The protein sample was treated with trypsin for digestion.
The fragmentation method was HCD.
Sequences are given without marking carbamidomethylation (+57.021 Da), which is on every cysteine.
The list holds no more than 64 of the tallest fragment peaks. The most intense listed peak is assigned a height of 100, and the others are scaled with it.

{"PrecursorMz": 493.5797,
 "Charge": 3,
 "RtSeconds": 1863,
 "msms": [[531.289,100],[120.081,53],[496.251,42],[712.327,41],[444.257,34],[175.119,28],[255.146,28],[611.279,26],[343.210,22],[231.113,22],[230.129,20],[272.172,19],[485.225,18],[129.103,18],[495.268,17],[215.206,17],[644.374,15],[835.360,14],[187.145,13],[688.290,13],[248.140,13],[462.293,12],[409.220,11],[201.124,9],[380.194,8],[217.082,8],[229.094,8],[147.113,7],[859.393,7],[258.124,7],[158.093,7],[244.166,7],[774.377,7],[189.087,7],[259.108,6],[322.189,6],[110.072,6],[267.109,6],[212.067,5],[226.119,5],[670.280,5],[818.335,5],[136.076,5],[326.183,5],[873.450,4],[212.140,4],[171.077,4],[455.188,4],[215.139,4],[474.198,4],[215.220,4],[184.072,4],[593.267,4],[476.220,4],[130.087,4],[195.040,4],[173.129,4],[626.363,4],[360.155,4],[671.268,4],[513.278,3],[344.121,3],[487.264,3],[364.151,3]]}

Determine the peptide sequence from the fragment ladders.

Precursor (3+) at m/z 493.5797: neutral mass 1477.717 Da.

The y series goes from the C-terminus, and its starting value is water plus a proton (19.018):
y1 175.119: +156.101 = R
y2 272.172: +97.053 = P
y3 343.210: +71.038 = A
y4 444.257: +101.047 = T
y5 531.289: +87.032 = S
y6 644.374: +113.085 = L/I
Difference between MH+ and the last y ion: 834.35 = a gap that this step does not resolve

From the N-terminus, the b series, with one proton (1.007) as its origin:
b2 229.094: +228.087 = perhaps M + P, or N + N (order unknown)
b3 344.121: +115.027 = D
b(n) 688.290: +344.169 = a gap that this step does not resolve
b(n) 835.360: +147.070 = F

Partial sequence: <gap 228.087>D<gap 344.169>FLSTAPR. L = Leu or Ile.

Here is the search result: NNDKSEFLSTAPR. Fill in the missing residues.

228.087 Da is NN, whose residues add up to 228.086.
344.169 Da is KSE, whose residues add up to 344.170.
Peptide mass: 1477.716 Da (calculated).

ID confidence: 0.99
Identified fragments:
y(5): 531.289
imm. F: 120.081
y(4): 444.257
y(1): 175.119
y(2)-17: 255.146
y(3): 343.210
y(2): 272.172
y(6): 644.374
b(7): 835.360
b(6): 688.290
int. LS: 201.124
int. SE: 217.082
b(2): 229.094
y(1)-17: 158.093
int. ST: 189.087
b(2)-17: 212.067
b(6)-18: 670.280
b(7)-17: 818.335
y(3)-17: 326.183
int. ST-18: 171.077
b(4)-17: 455.188
int. LS-28: 173.129
y(6)-18: 626.363
b(6)-17: 671.268
y(5)-18: 513.278
b(3): 344.121
int. SEF: 364.151